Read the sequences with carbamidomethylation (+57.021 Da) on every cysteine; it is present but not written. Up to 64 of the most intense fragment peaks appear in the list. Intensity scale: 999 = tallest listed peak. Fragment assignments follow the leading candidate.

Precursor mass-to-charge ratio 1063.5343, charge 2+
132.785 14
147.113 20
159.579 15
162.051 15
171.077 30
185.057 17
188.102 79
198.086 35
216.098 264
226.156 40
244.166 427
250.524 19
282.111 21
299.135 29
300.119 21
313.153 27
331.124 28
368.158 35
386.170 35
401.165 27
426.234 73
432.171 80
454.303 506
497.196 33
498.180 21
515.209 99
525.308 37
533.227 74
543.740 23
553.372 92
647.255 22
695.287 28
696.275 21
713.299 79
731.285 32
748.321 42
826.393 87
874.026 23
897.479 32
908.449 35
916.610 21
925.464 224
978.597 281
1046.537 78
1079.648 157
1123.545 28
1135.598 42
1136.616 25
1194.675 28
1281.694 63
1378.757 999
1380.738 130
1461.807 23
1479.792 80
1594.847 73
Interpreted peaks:
y1	147.113
a2	188.102
b2-18	198.086
b2	216.098
y2-18	226.156
y2	244.166
b3-18	299.135
b3-17	300.119
internal NTP	313.153
internal SEN	331.124
b4-18	386.170
internal TPSD	401.165
internal PSQI	426.234
internal TSEN	432.171
y4	454.303
b5-18	515.209
b5	533.227
y5	553.372
b7-17	731.285
y9	978.597
y10	1079.648
y11	1194.675
y12	1281.694
y13	1378.757
y14-18	1461.807
y14	1479.792
Assignment: NTTSENTPSDTPSQIVPLPK
How sure: 0.99
Modifications: none; Molecular formula: C90H148N24O35; Calculated monoisotopic mass: 2125.0539 Da; Mass error: +0.1 ppm; Matched intensity: 74%; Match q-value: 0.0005; Source protein: Coiled-coil domain-containing protein 12 (LOC113500480, A0A7E5WA72); Neutral mass: 2125.054 Da

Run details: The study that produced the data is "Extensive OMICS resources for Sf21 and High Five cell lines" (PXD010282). Organisms in this study: Spodoptera frugiperda and Trichoplusia ni. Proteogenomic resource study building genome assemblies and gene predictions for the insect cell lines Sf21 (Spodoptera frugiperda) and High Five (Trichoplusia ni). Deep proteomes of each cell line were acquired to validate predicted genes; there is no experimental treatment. Sample details: strain: High Five; material: cells; extract: tryptic peptides, high pH reversed-phase prefractionated; method: MaxQuant Andromeda peak list, HCD FTMS. Digestion was done with trypsin. The peak lists were processed by MaxQuant, which moves fragments of known charge to their 1+ m/z.